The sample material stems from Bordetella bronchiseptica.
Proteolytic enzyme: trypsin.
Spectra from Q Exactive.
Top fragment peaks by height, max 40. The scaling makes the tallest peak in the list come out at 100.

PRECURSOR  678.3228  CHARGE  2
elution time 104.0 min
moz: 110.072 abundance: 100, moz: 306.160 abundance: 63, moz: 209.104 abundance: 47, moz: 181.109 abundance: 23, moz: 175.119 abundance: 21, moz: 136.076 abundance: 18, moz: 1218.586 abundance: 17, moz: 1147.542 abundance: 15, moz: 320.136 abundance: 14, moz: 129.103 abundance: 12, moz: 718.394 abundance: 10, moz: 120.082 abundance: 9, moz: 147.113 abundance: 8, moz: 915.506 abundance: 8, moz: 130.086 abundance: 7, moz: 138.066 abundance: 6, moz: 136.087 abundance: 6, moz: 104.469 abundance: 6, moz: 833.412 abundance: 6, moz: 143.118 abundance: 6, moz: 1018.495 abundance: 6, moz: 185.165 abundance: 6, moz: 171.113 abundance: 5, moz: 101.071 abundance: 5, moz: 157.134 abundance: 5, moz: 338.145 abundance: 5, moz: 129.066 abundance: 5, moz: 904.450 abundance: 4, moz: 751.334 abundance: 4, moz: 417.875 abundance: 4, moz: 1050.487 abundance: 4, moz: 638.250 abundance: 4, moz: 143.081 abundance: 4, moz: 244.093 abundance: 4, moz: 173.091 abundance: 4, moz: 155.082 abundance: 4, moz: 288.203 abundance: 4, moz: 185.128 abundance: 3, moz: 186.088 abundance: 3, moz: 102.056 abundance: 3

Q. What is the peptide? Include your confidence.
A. HAENADLLADMR (99%)

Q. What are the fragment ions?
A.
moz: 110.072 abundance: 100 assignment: H immonium, moz: 306.160 abundance: 63 assignment: y2, moz: 209.104 abundance: 47 assignment: b2, moz: 181.109 abundance: 23 assignment: a2, moz: 175.119 abundance: 21 assignment: y1, moz: 136.076 abundance: 18 assignment: n/a, moz: 1218.586 abundance: 17 assignment: y11, moz: 1147.542 abundance: 15 assignment: y10, moz: 320.136 abundance: 14 assignment: b3-H2O, moz: 129.103 abundance: 12 assignment: n/a, moz: 718.394 abundance: 10 assignment: y6, moz: 120.082 abundance: 9 assignment: n/a, moz: 147.113 abundance: 8 assignment: n/a, moz: 915.506 abundance: 8 assignment: n/a, moz: 130.086 abundance: 7 assignment: n/a, moz: 138.066 abundance: 6 assignment: n/a, moz: 136.087 abundance: 6 assignment: n/a, moz: 104.469 abundance: 6 assignment: n/a, moz: 833.412 abundance: 6 assignment: y7, moz: 143.118 abundance: 6 assignment: n/a, moz: 1018.495 abundance: 6 assignment: y9, moz: 185.165 abundance: 6 assignment: n/a, moz: 171.113 abundance: 5 assignment: n/a, moz: 101.071 abundance: 5 assignment: n/a, moz: 157.134 abundance: 5 assignment: int(LA-CO), moz: 338.145 abundance: 5 assignment: b3, moz: 129.066 abundance: 5 assignment: n/a, moz: 904.450 abundance: 4 assignment: y8, moz: 751.334 abundance: 4 assignment: b7, moz: 417.875 abundance: 4 assignment: n/a, moz: 1050.487 abundance: 4 assignment: b10, moz: 638.250 abundance: 4 assignment: b6, moz: 143.081 abundance: 4 assignment: n/a, moz: 244.093 abundance: 4 assignment: int(EN), moz: 173.091 abundance: 4 assignment: n/a, moz: 155.082 abundance: 4 assignment: n/a, moz: 288.203 abundance: 4 assignment: n/a, moz: 185.128 abundance: 3 assignment: int(LA), moz: 186.088 abundance: 3 assignment: int(NA), moz: 102.056 abundance: 3 assignment: E immonium

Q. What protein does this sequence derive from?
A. Protein tex (tex, A0ABR4RHD6), residues 192 to 203.

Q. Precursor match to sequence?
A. Using the theoretical m/z of 678.3223, one obtains an error of +0.8 ppm.

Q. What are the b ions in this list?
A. b2, b3, b6, b7 and b10.

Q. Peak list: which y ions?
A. y1, y2, y6, y7, y8, y9, y10 and y11.